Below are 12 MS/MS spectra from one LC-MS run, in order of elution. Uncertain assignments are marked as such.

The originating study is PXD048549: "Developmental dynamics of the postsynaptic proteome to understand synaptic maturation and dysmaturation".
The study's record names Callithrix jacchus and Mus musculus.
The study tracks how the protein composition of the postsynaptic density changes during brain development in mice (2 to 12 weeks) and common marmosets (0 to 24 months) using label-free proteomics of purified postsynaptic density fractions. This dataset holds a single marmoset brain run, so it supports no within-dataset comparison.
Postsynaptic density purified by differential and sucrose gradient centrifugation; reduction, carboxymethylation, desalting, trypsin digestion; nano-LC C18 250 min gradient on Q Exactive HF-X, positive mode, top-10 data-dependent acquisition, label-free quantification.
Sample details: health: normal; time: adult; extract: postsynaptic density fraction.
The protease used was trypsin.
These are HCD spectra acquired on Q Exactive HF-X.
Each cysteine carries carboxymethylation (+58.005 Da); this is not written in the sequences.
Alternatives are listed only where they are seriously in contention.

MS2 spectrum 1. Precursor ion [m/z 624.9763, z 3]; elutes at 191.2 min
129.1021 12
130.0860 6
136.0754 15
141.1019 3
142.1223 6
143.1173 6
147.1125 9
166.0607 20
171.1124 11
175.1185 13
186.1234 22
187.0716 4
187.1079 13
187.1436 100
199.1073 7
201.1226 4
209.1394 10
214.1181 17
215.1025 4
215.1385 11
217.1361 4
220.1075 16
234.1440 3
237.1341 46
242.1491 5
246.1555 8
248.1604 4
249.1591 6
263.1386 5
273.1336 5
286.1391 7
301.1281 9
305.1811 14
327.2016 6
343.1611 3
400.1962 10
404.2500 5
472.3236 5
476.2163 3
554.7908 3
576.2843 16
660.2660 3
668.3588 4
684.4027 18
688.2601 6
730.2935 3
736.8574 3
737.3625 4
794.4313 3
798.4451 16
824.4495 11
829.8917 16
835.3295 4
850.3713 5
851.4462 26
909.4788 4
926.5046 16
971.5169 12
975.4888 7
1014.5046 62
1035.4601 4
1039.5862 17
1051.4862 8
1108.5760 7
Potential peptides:
#1 TIGESNYHFGVTYVGTK (confident)
Fragment assignments: [(129.1021, "y1-18"), (130.0860, "y1-17"), (136.0754, "immonium Y"), (147.1125, "y1"), (187.1436, "a2"), (215.1385, "b2"), (248.1604, "y2"), (305.1811, "y3"), (404.2500, "y4"), (554.7908, "y10^2"), (668.3588, "y6"), (736.8574, "y13^2"), (737.3625, "y13^2 13C"), (824.4495, "y8"), (829.8917, "y15^2"), (971.5169, "y9"), (1108.5760, "y10")]

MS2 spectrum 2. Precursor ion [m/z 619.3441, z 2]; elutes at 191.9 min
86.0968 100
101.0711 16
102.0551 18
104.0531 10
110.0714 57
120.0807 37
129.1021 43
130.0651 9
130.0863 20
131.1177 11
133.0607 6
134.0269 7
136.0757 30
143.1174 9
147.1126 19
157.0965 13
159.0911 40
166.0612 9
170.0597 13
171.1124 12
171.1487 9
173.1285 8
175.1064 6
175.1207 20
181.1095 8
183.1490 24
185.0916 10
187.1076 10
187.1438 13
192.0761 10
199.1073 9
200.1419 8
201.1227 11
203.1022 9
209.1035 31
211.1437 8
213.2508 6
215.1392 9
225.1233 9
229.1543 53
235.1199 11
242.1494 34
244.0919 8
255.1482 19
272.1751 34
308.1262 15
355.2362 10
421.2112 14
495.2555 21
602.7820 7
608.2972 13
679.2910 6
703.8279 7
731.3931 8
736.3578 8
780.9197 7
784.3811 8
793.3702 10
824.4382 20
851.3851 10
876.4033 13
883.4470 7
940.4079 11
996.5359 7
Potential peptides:
#1 IQLVTSTPHEL (tentative)
Fragment assignments: [(86.0968, "immonium L/I"), (101.0711, "immonium Q"), (102.0551, "immonium E"), (110.0714, "immonium H"), (225.1233, "b2-17"), (242.1494, "b2"), (355.2362, "b3"), (495.2555, "y4"), (784.3811, "y7"), (883.4470, "y8"), (996.5359, "y9")]

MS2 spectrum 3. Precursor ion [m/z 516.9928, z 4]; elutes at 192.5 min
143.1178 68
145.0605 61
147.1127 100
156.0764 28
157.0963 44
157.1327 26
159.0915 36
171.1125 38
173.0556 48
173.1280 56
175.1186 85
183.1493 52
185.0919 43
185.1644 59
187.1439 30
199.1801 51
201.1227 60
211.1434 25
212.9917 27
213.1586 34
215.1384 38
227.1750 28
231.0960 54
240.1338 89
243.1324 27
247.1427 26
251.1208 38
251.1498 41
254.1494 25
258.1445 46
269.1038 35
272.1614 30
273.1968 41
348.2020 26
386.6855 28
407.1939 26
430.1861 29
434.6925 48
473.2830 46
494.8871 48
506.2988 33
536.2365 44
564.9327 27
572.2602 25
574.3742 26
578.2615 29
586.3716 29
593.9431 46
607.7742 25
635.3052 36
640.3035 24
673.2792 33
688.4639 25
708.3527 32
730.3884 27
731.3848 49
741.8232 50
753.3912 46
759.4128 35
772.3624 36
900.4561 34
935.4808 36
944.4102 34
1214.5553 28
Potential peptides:
#1 N(deam)GLSPLHMAAQGDHVECVK (fairly confident)
Fragment assignments: [(145.0605, "a2"), (147.1127, "y1"), (173.0556, "b2"), (258.1445, "a3"), (348.2020, "int PLH"), (386.6855, "y6^2"), (407.1939, "y3"), (494.8871, "y13^3"), (536.2365, "y4"), (564.9327, "y15^3"), (572.2602, "y10^2"), (593.9431, "y16^3"), (607.7742, "y11^2"), (635.3052, "y5"), (741.8232, "y13^2"), (772.3624, "y6"), (944.4102, "y8"), (1214.5553, "y11")]

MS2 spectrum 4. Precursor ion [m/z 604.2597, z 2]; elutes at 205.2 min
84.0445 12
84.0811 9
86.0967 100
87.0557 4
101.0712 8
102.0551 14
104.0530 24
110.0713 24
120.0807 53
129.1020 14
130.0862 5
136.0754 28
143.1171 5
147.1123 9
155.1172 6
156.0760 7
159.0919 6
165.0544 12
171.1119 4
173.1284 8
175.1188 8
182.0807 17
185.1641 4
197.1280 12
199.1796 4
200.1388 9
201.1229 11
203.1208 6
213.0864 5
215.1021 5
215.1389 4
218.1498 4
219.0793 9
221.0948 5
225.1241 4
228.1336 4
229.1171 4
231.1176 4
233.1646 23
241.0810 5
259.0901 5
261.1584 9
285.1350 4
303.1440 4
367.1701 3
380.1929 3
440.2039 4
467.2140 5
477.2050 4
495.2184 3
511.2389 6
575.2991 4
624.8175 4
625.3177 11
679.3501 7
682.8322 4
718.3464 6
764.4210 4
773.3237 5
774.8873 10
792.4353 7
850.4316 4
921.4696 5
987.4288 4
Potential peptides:
#1 ELHDMFVDMA (doubtful)
Fragment assignments: [(84.0445, "immonium E-18"), (86.0967, "immonium L/I"), (102.0551, "a1"), (104.0530, "immonium M"), (110.0713, "immonium H"), (120.0807, "immonium F"), (215.1389, "a2"), (221.0948, "y2"), (225.1241, "b2-18"), (380.1929, "b3"), (477.2050, "b4-18"), (495.2184, "b4"), (773.3237, "b6"), (987.4288, "b8")]

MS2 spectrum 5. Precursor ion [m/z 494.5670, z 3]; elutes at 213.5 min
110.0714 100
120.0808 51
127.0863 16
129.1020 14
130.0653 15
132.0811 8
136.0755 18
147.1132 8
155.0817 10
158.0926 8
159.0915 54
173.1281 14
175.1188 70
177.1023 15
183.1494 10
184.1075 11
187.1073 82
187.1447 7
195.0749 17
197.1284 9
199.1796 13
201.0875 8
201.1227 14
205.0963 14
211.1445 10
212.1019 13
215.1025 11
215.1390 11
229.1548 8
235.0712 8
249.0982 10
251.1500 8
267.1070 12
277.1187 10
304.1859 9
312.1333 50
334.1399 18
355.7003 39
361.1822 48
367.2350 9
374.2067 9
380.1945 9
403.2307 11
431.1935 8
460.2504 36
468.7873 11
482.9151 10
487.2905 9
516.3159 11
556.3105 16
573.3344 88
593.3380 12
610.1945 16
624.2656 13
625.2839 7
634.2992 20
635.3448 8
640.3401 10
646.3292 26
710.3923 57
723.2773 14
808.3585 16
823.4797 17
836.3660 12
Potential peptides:
#1 DVEDEILWVGER + a sodium ion in place of a proton (+21.982 Da) (site open) (fairly confident)
Fragment assignments: [(158.0926, "y1-17"), (159.0915, "immonium W"), (175.1188, "y1"), (187.1073, "a2"), (215.1025, "b2"), (361.1822, "y3"), (460.2504, "y4"), (610.1945, "b5"), (634.2992, "y10^2"), (646.3292, "y5"), (723.2773, "b6"), (836.3660, "b7")]

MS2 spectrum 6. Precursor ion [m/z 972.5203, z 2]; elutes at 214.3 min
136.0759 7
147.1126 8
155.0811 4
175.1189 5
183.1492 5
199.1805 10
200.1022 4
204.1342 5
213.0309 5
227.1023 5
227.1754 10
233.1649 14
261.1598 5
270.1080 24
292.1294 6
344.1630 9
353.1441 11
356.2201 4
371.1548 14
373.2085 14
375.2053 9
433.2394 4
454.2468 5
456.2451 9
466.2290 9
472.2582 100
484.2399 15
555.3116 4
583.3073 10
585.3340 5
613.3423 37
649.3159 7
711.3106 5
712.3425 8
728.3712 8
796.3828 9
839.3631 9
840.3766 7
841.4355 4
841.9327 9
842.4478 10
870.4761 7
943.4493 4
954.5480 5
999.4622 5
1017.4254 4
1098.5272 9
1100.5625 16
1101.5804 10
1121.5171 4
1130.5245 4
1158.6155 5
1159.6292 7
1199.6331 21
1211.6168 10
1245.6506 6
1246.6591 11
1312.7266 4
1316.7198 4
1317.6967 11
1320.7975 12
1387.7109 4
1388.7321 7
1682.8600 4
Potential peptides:
#1 IFPGDTIVETGEVIPPMK with an M+1 precursor (confident)
Fragment assignments: [(147.1126, "y1"), (233.1649, "a2"), (261.1598, "b2"), (270.1080, "int PGD"), (371.1548, "int PGDT"), (375.2053, "y3"), (454.2468, "y4-18"), (472.2582, "y4"), (484.2399, "int PGDTI"), (583.3073, "int PGDTIV"), (841.9327, "y16^2"), (870.4761, "y8"), (1100.5625, "y10"), (1199.6331, "y11"), (1312.7266, "y12"), (1682.8600, "y16")]

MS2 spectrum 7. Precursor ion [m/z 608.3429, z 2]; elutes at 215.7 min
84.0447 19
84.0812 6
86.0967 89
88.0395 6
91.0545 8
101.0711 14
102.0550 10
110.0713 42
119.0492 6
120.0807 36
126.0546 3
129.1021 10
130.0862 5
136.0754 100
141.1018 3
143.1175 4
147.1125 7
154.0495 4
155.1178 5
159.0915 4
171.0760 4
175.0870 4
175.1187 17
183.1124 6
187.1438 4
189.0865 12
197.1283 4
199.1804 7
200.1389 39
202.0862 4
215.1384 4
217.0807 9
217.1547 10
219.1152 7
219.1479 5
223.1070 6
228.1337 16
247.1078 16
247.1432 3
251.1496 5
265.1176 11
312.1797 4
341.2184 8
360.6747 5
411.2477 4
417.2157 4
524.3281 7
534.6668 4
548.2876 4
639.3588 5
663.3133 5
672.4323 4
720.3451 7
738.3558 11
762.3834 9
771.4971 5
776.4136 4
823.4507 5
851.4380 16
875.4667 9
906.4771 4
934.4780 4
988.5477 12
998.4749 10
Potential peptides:
#1 NILLVDEIMR (fairly confident)
Fragment assignments: [(84.0447, "immonium E-18"), (86.0967, "immonium L/I"), (88.0395, "immonium D"), (102.0550, "immonium E"), (175.1187, "y1"), (200.1389, "a2"), (228.1337, "b2"), (341.2184, "b3"), (548.2876, "y4"), (663.3133, "y5"), (762.3834, "y6"), (875.4667, "y7"), (988.5477, "y8")]

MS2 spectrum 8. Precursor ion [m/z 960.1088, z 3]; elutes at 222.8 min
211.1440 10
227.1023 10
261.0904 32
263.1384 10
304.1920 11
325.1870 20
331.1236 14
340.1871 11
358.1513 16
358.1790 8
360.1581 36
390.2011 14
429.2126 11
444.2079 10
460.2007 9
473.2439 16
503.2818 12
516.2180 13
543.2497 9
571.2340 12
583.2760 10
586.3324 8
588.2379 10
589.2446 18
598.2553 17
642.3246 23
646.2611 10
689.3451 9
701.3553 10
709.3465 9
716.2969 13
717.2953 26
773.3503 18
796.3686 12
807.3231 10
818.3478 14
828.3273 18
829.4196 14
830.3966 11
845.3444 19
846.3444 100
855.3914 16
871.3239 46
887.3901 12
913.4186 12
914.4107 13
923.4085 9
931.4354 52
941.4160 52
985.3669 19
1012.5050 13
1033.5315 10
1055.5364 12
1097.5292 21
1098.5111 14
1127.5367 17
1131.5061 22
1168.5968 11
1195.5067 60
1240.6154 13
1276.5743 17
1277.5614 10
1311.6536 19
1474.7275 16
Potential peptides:
#1 MEVLLDQPEIWGSGQPLNPSM(ox)ES(ph)PK (leaning)
Fragment assignments: [(261.0904, "b2"), (325.1870, "int PLN"), (340.1871, "int PEI"), (360.1581, "b3"), (429.2126, "int EIW"), (444.2079, "y8-98^2"), (473.2439, "b4"), (586.3324, "b5"), (589.2446, "y10-18^2"), (598.2553, "y10^2"), (701.3553, "b6"), (773.3503, "y7-98"), (807.3231, "y7-64"), (829.4196, "b7"), (871.3239, "y7"), (887.3901, "y8-98"), (985.3669, "y8"), (1097.5292, "y10-98"), (1131.5061, "y10-64"), (1168.5968, "b10"), (1195.5067, "y10")]

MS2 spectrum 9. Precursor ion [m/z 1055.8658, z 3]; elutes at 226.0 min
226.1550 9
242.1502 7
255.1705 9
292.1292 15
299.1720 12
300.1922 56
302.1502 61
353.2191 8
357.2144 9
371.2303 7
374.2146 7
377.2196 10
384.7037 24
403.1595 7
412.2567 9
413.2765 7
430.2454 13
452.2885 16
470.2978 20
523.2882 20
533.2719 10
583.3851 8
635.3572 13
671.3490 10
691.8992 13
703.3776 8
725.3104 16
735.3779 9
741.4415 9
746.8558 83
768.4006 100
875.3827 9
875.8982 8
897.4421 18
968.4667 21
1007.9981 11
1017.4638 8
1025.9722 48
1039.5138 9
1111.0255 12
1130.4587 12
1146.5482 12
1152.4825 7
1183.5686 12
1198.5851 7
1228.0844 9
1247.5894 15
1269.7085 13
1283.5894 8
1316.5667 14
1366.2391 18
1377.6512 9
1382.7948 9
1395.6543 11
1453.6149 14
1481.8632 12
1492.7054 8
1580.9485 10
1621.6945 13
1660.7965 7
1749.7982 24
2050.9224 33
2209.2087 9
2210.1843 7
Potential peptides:
#1 SLVIGLQYAGIPSVNSLHSVYNFCDKPW (fairly confident)
Fragment assignments: [(242.1502, "int AGI"), (292.1292, "int YAG"), (299.1720, "int GLQ"), (300.1922, "b3"), (302.1502, "y2"), (412.2567, "int IGLQ"), (413.2765, "b4"), (430.2454, "y3"), (452.2885, "b5-18"), (470.2978, "b5"), (583.3851, "b6"), (875.3827, "y14-18^2"), (1017.4638, "y17-17^2"), (1025.9722, "y17^2"), (1111.0255, "y19^2"), (1130.4587, "y8"), (1146.5482, "y20^2"), (1228.0844, "y21^2"), (1283.5894, "y22-17^2"), (1316.5667, "y10"), (1453.6149, "y11"), (2050.9224, "y17")]

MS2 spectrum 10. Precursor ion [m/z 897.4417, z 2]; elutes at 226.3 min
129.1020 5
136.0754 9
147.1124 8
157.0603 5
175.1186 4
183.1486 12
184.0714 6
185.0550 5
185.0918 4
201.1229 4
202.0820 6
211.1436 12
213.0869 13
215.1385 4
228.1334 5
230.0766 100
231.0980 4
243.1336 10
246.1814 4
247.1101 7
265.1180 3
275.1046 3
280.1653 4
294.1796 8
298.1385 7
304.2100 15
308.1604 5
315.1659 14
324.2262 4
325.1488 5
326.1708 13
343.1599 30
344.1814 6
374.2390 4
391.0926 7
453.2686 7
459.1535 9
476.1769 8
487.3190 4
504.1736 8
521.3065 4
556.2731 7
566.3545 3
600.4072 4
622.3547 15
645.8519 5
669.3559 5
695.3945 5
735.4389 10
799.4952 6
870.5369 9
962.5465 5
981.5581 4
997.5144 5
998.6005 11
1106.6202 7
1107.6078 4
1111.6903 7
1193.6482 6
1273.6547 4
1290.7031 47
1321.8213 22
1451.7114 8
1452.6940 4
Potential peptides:
#1 NN(deam)LCPSGSNIITNLFK (tentative)
#2 N(deam)NLCPSGSNIITNLFK (tentative)
Localization is not certain.
Fragment assignments, taking the likeliest candidate: [(129.1020, "y1-18"), (147.1124, "y1"), (185.0918, "int PS"), (202.0820, "a2"), (215.1385, "int IT"), (228.1334, "int NI"), (230.0766, "b2"), (247.1101, "int LC-28"), (275.1046, "int LC"), (294.1796, "y2"), (315.1659, "a3"), (325.1488, "b3-18"), (343.1599, "b3"), (476.1769, "a4"), (504.1736, "b4"), (521.3065, "y4"), (556.2731, "int PSGSNI"), (622.3547, "y5"), (645.8519, "y12^2"), (735.4389, "y6"), (1106.6202, "y10"), (1193.6482, "y11"), (1290.7031, "y12"), (1451.7114, "y13")]

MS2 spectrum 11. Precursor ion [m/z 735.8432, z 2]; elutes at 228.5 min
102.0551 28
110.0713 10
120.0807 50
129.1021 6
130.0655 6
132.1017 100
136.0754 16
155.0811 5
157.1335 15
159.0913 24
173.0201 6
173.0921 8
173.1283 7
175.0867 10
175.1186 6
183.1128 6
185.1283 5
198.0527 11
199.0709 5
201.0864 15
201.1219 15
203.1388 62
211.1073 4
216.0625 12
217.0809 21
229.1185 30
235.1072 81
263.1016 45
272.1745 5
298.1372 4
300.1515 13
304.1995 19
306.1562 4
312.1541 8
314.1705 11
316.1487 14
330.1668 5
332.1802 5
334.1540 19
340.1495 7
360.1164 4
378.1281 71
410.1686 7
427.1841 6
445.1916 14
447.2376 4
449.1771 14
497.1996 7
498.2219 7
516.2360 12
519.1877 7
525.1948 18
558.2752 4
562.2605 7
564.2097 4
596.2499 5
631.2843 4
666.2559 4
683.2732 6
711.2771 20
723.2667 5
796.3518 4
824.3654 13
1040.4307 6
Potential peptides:
#1 DFDFWLSEVEAL (confident)
Fragment assignments: [(102.0551, "immonium E"), (120.0807, "immonium F"), (132.1017, "y1"), (159.0913, "immonium W"), (173.0921, "int EA-28"), (173.1283, "int LS-28"), (183.1128, "int LS-18"), (185.1283, "y2-18"), (199.0709, "int SE-18"), (201.0864, "int EA"), (201.1219, "int LS"), (203.1388, "y2"), (211.1073, "int EV-18"), (217.0809, "int SE"), (229.1185, "int EV"), (235.1072, "a2"), (263.1016, "b2"), (298.1372, "int SEV-18"), (300.1515, "int VEA"), (306.1562, "int FW-28"), (312.1541, "int LSE-18"), (314.1705, "y3-18"), (316.1487, "int SEV"), (330.1668, "int LSE"), (332.1802, "y3"), (334.1540, "int FW"), (360.1164, "b3-18"), (378.1281, "b3"), (410.1686, "int FDF"), (445.1916, "int SEVE"), (447.2376, "int FWL"), (449.1771, "int DFW"), (497.1996, "a4"), (525.1948, "b4"), (562.2605, "int DFWL"), (596.2499, "int FDFW"), (711.2771, "b5"), (824.3654, "b6"), (1040.4307, "b8")]

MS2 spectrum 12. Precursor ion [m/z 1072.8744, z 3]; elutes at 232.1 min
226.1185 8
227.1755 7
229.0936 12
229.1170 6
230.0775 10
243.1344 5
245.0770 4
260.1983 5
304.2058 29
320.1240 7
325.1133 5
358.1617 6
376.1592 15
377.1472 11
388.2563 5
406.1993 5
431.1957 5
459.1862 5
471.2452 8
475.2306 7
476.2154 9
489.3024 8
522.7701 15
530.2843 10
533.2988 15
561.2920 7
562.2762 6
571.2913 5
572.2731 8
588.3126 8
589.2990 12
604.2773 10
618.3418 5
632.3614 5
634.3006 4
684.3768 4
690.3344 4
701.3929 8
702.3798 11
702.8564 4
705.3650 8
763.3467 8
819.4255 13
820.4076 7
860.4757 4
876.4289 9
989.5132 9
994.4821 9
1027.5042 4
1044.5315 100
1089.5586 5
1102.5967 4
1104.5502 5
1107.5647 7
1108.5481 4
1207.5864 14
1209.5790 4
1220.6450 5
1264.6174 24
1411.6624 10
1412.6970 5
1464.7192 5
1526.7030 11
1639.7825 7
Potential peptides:
#1 NN(deam)FVLIYELLDEILDFGYPQNSETGALK (leaning)
#2 N(deam)NFVLIYELLDEILDFGYPQNSETGALK (doubtful)
Localization is not certain.
Fragment assignments, taking the likeliest candidate: [(226.1185, "int PQ"), (227.1755, "int LI"), (229.1170, "int LD"), (230.0775, "b2"), (243.1344, "int EL"), (245.0770, "int DE"), (260.1983, "y2"), (320.1240, "int DFG"), (358.1617, "int LDE"), (377.1472, "b3"), (388.2563, "y4"), (406.1993, "int IYE"), (459.1862, "b4-17"), (471.2452, "int ELLD"), (476.2154, "b4"), (489.3024, "y5"), (522.7701, "y10^2"), (571.2913, "b5-18"), (572.2731, "b5-17"), (589.2990, "b5"), (618.3418, "y6"), (684.3768, "b6-18"), (702.3798, "b6"), (705.3650, "y7"), (819.4255, "y8"), (820.4076, "y15^2"), (994.4821, "b8"), (1027.5042, "y10-17"), (1044.5315, "y10"), (1089.5586, "b9-18"), (1107.5647, "b9"), (1207.5864, "y11"), (1220.6450, "b10"), (1264.6174, "y12"), (1411.6624, "y13"), (1464.7192, "b12"), (1526.7030, "y14"), (1639.7825, "y15")]